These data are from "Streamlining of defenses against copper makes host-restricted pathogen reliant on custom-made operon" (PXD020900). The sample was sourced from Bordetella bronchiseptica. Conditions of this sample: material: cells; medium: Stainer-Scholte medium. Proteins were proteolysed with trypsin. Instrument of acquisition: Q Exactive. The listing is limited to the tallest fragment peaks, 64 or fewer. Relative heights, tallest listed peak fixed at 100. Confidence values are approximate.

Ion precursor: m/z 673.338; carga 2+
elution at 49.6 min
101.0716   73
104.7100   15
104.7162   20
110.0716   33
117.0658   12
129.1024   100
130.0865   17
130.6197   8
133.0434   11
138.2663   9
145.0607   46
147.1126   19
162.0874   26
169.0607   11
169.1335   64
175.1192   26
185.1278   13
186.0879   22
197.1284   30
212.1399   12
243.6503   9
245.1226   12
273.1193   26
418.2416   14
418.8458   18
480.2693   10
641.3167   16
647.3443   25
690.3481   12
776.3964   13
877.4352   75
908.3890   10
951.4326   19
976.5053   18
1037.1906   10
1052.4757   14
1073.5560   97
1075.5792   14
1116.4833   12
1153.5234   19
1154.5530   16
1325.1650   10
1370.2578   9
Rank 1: SGQPVTETQGVSR - very strong
Calculated mass: 1344.6634 Da | Intensity explained: 42% | Cleavages seen: 8 of 12 | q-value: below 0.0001 | Protein match: TonB-dependent receptor bfrD (L490_3605, A0ABR4RKP3) | Protein positions: 275-287 | Species: Bordetella bronchiseptica | Residues the ladder does not order: S1-G2, T8-Q9, G10-S12
Identified fragments: imm. Q 101.0716, a2 117.0658, b2 145.0607, y1 175.1192, a3 245.1226, b3 273.1193, y4 418.2416, y6 647.3443, y7 776.3964, y8 877.4352, y9 976.5053, y10 1073.5560